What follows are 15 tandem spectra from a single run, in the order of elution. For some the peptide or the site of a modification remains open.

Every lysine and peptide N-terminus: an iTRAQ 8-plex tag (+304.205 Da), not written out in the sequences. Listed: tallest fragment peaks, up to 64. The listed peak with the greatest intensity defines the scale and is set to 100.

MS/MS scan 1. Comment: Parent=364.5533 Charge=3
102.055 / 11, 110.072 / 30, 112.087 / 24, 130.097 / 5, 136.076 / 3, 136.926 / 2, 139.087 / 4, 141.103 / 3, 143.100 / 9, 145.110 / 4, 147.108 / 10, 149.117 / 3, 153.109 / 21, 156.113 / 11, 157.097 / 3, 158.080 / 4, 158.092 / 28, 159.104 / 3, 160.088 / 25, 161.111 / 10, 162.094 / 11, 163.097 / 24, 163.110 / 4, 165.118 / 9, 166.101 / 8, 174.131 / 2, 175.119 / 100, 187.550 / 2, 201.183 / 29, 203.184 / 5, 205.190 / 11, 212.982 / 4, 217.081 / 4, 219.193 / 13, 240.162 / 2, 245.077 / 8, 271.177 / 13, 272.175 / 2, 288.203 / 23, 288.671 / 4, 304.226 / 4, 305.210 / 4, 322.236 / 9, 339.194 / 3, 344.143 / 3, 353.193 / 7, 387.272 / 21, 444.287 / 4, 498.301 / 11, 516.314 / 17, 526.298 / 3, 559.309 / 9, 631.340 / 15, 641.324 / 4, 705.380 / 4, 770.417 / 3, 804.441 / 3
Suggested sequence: DGVEVIR (very low) / ANSQVLR (very low)
Fragment ions (top candidate):
immonium E 102.06
immonium R-NH3 112.09
y1-NH3 158.09
y1 175.12
y2-NH3 271.18
y2 288.20
intact tag 305.21
y3 387.27
y4-H2O 498.30
y4 516.31
b5 804.44

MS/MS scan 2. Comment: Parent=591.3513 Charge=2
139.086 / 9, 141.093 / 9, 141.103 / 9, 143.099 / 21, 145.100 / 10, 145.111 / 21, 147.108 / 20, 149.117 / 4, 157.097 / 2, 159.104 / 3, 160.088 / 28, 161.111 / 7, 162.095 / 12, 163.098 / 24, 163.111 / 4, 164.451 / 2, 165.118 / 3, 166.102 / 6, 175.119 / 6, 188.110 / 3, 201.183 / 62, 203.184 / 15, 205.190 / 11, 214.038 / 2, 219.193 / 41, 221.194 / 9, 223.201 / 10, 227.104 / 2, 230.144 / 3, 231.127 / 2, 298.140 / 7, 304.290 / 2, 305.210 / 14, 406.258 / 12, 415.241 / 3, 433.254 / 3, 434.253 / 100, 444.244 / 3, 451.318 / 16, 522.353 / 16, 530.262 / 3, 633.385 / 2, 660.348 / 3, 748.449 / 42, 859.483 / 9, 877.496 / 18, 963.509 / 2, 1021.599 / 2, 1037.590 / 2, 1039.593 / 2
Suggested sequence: no peptide assigned

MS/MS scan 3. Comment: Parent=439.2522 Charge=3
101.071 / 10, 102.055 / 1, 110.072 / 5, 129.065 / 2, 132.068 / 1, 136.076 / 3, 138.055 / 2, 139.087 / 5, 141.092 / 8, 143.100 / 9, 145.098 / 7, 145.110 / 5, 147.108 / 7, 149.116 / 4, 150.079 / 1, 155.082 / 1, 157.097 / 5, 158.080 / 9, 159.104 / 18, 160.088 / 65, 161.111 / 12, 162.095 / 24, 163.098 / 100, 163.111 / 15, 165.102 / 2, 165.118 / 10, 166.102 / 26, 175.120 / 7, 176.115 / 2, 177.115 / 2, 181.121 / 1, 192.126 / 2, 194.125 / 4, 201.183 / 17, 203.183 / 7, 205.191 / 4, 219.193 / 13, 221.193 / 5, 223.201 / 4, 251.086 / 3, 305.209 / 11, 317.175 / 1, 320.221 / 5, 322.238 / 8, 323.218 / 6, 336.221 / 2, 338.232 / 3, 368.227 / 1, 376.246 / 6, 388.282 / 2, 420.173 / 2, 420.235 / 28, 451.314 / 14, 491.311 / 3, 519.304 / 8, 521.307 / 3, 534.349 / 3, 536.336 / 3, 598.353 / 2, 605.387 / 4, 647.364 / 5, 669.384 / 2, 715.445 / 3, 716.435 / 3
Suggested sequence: no confident match

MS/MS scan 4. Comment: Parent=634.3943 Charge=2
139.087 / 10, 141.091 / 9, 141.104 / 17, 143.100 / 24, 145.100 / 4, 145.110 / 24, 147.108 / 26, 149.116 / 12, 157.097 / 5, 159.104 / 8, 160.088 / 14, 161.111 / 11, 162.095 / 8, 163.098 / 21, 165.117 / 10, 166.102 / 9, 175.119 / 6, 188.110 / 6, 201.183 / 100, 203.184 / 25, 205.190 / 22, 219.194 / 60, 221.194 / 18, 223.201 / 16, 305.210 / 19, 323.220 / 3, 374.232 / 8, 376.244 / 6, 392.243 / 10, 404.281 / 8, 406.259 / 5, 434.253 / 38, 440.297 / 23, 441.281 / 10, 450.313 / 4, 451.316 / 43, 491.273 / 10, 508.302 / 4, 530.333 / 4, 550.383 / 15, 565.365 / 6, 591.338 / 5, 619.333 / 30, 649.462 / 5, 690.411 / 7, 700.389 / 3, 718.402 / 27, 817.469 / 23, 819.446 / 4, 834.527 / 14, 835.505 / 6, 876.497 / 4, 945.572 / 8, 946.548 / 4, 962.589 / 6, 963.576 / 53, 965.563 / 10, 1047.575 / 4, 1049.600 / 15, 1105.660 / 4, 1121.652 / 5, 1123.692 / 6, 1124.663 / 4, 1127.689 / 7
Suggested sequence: unidentified

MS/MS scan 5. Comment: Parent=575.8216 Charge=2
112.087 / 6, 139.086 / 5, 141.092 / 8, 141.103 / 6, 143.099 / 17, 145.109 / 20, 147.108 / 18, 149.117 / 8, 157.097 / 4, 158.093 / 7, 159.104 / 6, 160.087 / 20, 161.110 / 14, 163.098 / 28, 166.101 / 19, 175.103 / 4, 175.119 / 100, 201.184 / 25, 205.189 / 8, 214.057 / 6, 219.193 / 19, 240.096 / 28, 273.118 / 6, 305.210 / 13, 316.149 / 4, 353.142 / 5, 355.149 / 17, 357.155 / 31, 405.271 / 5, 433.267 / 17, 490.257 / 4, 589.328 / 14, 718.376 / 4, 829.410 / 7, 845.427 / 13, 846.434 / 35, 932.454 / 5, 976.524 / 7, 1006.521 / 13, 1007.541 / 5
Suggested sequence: QEVSIDR (medium)
Fragment ions:
immonium R-NH3 112.09
y1-NH3 158.09
y1 175.12
y2-NH3 273.12
intact tag 305.21
internal-EVS 316.15
a1 405.27
b1 433.27
y4 490.26
y5 589.33
y6 718.38
b6 976.52

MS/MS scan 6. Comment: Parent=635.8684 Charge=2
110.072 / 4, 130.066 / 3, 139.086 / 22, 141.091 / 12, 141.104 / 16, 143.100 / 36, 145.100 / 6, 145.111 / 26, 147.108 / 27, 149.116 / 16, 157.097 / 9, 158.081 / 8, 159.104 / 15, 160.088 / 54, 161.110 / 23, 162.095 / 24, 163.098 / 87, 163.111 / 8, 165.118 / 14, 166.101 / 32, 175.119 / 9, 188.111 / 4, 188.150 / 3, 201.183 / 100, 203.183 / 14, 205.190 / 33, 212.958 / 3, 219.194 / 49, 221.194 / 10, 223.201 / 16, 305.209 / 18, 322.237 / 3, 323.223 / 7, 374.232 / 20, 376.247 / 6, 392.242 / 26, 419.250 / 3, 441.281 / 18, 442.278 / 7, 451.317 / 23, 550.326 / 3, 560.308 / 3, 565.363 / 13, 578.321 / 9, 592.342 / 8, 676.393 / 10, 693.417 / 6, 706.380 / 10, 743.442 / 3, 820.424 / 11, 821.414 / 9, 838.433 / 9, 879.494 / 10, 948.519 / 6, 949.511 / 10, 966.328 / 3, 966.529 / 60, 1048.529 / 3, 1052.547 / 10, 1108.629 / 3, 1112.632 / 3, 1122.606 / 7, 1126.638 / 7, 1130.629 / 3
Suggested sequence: unassigned

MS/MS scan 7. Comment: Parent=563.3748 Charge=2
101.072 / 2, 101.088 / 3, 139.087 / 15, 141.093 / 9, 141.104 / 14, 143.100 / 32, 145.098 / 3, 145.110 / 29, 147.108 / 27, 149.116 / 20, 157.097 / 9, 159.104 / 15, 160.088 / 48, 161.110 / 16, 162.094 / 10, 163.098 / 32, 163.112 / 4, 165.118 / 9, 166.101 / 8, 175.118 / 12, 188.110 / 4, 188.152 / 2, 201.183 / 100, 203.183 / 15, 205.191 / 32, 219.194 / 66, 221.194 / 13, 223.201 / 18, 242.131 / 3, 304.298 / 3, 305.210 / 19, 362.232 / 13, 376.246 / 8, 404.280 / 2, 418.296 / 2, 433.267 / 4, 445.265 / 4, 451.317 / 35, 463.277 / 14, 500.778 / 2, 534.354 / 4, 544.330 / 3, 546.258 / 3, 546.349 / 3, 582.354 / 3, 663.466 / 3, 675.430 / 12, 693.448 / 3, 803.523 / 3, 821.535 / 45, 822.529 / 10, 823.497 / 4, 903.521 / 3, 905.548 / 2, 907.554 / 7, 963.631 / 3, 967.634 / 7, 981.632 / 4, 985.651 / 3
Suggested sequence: no reliable match

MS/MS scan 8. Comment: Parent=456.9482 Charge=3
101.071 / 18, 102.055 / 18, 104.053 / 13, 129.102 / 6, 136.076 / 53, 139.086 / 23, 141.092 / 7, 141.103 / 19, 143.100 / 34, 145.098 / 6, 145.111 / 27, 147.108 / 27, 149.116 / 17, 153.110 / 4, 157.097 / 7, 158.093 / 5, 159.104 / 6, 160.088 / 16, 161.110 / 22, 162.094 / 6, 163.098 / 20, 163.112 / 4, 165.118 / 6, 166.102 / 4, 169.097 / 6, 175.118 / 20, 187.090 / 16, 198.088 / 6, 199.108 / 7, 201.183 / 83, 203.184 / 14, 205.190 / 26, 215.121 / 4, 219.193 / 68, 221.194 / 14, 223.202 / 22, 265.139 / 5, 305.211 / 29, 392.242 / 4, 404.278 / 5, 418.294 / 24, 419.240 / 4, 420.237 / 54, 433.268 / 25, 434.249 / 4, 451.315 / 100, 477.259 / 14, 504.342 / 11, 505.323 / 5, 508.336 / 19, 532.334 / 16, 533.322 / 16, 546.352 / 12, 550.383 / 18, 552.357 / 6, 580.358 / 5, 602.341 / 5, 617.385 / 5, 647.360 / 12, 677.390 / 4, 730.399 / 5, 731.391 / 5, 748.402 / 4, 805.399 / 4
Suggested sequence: DINTAVK (fairly high)
Backbone bonds with an ion: 6 of 6; Protein match: Cytoplasmic dynein 1 heavy chain 1 (A0A3Q1GM75); Protein's organism: Acanthochromis polyacanthus
Fragment ions:
intact tag 305.21
a1 392.24
b1 420.24
y1 451.32
a2 505.32
b2 533.32
y2 550.38
b3 647.36
b4-H2O 730.40
b4-NH3 731.39
b4 748.40

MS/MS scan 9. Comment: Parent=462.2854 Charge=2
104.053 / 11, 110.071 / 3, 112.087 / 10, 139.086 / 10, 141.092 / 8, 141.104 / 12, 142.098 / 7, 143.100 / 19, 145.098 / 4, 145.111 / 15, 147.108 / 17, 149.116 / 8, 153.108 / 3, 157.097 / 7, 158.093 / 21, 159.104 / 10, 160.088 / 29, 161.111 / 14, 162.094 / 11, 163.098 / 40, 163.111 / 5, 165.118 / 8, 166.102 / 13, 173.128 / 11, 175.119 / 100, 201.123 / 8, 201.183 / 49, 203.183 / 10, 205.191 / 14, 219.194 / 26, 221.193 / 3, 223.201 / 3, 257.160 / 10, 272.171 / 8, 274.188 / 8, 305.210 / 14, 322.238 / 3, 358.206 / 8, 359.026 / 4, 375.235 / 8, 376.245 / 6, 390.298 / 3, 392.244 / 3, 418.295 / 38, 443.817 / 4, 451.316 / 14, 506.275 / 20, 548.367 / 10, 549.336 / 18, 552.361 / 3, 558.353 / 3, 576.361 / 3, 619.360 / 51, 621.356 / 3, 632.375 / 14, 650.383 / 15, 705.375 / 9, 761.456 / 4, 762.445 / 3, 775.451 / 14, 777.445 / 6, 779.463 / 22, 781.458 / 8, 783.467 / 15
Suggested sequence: none found

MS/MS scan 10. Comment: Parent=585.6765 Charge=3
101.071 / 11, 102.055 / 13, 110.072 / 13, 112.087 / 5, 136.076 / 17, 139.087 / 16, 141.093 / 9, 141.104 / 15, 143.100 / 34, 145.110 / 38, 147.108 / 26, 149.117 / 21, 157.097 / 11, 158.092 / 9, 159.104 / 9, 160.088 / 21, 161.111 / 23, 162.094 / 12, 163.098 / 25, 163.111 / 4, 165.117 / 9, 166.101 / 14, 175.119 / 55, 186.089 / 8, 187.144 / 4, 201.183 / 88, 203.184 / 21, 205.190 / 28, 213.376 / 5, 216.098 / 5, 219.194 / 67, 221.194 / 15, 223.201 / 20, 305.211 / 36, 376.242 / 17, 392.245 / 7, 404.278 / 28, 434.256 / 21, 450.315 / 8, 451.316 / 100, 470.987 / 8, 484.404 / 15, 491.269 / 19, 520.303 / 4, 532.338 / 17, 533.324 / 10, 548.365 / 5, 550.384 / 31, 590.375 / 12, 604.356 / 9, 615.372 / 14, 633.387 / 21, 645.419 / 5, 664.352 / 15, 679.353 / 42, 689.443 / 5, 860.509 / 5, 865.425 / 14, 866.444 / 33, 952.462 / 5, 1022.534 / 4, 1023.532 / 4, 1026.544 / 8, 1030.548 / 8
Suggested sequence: VQTINTDEVK (medium)
Fragment ions:
immonium Q 101.07
immonium E 102.06
intact tag 305.21
b1 404.28
y1 451.32
b2 532.34
y2 550.38
b3-H2O 615.37
b3 633.39
b5 860.51

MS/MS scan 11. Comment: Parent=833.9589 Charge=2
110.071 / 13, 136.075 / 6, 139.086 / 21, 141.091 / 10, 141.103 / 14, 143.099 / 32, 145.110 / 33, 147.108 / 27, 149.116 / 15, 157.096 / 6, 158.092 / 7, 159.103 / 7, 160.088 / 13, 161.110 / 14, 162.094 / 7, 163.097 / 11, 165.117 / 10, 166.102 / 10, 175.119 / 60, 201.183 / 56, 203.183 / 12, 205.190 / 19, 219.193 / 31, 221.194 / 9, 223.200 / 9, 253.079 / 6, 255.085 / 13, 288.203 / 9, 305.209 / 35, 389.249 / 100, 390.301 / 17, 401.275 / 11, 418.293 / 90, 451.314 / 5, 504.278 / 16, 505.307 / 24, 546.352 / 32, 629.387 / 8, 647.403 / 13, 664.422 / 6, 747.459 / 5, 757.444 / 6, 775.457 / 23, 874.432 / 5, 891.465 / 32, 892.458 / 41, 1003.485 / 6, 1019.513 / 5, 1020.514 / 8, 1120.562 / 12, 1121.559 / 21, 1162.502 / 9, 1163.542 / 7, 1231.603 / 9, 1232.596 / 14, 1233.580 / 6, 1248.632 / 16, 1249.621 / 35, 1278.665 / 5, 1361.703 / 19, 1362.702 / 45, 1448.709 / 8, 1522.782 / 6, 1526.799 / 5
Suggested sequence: unassigned
A peptide near this m/z would explain some peaks: IQTQPGYANTLR (2+), giving y1 175.12, y2 288.20, y3 389.25, b2 546.35, b3 647.40, b4 775.46, y8 891.47, y11 1248.63

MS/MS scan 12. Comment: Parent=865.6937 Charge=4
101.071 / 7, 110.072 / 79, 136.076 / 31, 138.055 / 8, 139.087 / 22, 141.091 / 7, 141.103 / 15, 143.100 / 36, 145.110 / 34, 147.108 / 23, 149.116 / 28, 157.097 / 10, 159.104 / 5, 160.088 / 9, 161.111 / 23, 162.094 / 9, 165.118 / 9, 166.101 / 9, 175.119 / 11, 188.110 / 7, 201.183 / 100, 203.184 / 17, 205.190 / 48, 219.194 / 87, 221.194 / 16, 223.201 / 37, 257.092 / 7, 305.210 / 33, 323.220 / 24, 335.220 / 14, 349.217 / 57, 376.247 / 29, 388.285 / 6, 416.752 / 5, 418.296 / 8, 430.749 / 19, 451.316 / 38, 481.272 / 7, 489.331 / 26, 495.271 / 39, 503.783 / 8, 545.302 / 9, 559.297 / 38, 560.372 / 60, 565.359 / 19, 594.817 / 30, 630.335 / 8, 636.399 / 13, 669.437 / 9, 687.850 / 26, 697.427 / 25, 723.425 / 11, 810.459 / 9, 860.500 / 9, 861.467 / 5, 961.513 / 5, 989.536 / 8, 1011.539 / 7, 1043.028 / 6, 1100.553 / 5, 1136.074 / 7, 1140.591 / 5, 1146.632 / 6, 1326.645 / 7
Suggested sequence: unassigned

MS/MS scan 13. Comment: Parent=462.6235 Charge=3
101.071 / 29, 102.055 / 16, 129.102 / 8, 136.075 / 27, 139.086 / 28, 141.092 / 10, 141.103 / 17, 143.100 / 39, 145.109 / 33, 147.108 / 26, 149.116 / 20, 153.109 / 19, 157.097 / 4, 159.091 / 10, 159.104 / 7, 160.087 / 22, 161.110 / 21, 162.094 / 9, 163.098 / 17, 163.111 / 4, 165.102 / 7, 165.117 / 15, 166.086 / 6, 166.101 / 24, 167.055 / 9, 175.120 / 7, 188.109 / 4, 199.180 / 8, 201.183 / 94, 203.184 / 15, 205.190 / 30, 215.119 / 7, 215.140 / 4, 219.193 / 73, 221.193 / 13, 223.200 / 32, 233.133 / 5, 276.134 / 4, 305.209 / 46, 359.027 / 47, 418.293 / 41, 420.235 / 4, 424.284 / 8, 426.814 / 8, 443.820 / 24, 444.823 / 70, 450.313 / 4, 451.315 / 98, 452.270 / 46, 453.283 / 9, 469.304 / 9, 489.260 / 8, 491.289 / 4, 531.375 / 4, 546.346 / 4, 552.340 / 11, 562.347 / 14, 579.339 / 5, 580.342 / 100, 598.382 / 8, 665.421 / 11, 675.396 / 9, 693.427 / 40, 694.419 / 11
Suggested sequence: LAGFIEK (low)
Fragment ions:
immonium E 102.06
b1 418.29
y1 451.32
b3 546.35
y2-H2O 562.35
b4 693.43

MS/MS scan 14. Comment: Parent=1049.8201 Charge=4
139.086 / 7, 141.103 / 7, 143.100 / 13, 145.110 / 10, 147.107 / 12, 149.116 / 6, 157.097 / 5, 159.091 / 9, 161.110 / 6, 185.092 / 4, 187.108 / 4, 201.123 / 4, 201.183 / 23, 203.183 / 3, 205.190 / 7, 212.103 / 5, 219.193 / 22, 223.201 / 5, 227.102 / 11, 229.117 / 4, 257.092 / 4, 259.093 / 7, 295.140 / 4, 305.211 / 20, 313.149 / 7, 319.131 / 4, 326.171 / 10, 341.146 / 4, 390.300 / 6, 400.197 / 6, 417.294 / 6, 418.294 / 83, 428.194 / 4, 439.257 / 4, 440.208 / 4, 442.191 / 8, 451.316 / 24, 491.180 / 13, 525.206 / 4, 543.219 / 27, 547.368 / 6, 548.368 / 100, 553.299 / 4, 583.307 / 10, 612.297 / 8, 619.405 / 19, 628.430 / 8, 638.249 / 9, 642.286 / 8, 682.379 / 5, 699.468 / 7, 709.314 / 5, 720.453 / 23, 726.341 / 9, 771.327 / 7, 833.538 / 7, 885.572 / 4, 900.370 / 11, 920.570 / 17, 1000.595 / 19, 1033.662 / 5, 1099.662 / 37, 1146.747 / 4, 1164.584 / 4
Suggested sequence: unidentified

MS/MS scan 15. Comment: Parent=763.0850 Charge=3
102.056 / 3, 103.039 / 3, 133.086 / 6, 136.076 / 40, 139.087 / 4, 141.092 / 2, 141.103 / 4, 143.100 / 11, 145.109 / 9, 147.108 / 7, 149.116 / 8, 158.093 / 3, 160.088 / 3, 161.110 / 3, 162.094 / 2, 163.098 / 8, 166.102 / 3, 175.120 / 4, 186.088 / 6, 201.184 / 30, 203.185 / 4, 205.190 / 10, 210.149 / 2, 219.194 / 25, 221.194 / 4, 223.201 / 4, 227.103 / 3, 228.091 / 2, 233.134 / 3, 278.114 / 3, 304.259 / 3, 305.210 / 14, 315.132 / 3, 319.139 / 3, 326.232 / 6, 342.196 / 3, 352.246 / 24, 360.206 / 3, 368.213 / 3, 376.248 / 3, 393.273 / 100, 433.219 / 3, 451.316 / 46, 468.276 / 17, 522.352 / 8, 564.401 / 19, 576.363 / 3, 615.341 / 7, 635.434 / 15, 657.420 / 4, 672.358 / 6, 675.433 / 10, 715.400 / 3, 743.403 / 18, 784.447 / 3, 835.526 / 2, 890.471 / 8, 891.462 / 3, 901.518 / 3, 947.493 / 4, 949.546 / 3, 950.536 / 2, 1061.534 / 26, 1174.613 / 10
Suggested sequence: not identified
A peptide near this m/z would explain some peaks: YFGAFGNLYNAEAIK (3+), giving y1 451.32, y2 564.40, b2 615.34, b4 743.40, b5 890.47, b6 947.49, b7 1061.53, b8 1174.61

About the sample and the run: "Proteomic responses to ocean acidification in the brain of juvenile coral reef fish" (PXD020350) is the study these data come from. The specimen is from Acanthochromis polyacanthus. Experimental condition: material: whole brain; time: juvenile, 5 weeks old; extract: protein, tryptic peptides, SCX fractionated; mixed channels: control and elevated CO2 (short-term, long-term, inter-generational) for sensitive and tolerant parental phenotypes. Digestion protease: trypsin. Instrument used: Q Exactive HF.